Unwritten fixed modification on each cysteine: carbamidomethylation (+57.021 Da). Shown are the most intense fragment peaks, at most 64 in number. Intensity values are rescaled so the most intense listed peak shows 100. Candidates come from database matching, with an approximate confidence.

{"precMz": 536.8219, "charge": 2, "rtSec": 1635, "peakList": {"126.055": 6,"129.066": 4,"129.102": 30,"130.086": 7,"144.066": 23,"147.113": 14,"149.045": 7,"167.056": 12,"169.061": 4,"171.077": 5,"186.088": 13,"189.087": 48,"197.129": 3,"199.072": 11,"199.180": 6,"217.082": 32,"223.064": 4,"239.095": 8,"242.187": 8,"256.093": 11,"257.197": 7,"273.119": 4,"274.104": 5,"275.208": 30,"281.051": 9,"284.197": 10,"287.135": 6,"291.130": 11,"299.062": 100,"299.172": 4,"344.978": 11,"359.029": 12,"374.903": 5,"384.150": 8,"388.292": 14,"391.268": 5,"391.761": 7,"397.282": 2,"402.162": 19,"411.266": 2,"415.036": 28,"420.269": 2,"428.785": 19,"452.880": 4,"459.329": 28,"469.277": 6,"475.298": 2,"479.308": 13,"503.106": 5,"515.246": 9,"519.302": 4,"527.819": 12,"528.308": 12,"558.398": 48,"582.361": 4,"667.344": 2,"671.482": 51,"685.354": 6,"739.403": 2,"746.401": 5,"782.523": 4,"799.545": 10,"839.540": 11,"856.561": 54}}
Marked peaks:
147.113  y1+
275.208  y2+
388.292  y3+
459.329  y4+
558.398  y5+
671.482  y6+
799.545  y7+
856.561  y8+
428.785  y8++
479.308  y9++
217.082  b2+
274.104  b3+
402.162  b4+
515.246  b5+
685.354  b7+
129.102  y1-H2O+
130.086  y1-NH3+
257.197  y2-H2O+
391.761  y7-NH3++
839.540  y8-NH3+
420.269  y8-NH3++
199.072  b2-H2O+
256.093  b3-H2O+
384.150  b4-H2O+
667.344  b7-H2O+
189.087  a2+
527.819  prec-H2O++
528.308  prec-NH3++
186.088  int(GQ)
242.187  int(IK)
284.197  int(IVA)
287.135  int(TGQ)
299.172  int(GQI)
397.282  int(IVAI)
Possible identities:
1) DTGQIVAIKK [99%]
Theoretical neutral mass: 1071.6288 Da | Error: +0.4 ppm | Bonds covered: 9 of 9 | Protein match: Cyclin-dependent kinase-like 1 (CDKL1, Q00532) | Location: 25-34 | Taxon: Homo sapiens | Measured neutral mass: 1071.629 Da | Order not fixed by the main ion series: none

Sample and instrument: Organism(s): Homo sapiens. Peptides were generated by digestion with trypsin. MS/MS fragmentation: HCD.